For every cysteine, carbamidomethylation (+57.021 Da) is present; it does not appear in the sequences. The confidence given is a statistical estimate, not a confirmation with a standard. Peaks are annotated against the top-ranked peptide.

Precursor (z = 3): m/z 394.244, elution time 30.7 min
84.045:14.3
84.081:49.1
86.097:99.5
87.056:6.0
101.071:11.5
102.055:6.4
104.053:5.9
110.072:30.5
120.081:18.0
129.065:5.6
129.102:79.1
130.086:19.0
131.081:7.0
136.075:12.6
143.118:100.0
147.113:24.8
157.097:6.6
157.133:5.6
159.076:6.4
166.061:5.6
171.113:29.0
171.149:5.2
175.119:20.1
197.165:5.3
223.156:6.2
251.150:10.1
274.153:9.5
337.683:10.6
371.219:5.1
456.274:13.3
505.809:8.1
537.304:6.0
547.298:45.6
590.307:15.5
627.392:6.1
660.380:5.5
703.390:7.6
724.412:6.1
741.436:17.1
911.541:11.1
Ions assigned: 84.081 Imm-K-NH3, 86.097 Imm-L/I, 87.056 Imm-N, 129.102 y1-H2O, 130.086 y1-NH3, 143.118 a2, 147.113 y1, 157.097 int VG, 171.113 b2, 371.219 y6^2, 456.274 y8^2, 505.809 y9^2, 537.304 b6-NH3, 627.392 y5, 724.412 y6-NH3, 741.436 y6, 911.541 y8
Peptide candidates:
1. AVVGLNNRPLK (secure, 99%)
Mods: none
Theoretical neutral mass: 1179.7088 Da
Backbone bonds with an ion: 5 of 10
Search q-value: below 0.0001
Protein match: DNA-directed RNA polymerase subunit gamma (rpoC1, G9FID1)
Species: Phaeocystis antarctica
Observed mass: 1179.710 Da

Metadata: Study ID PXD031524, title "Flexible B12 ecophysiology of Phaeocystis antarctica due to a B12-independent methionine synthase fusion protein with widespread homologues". Derived from Phaeocystis antarctica. Digested with trypsin. These spectra were measured on Q Exactive.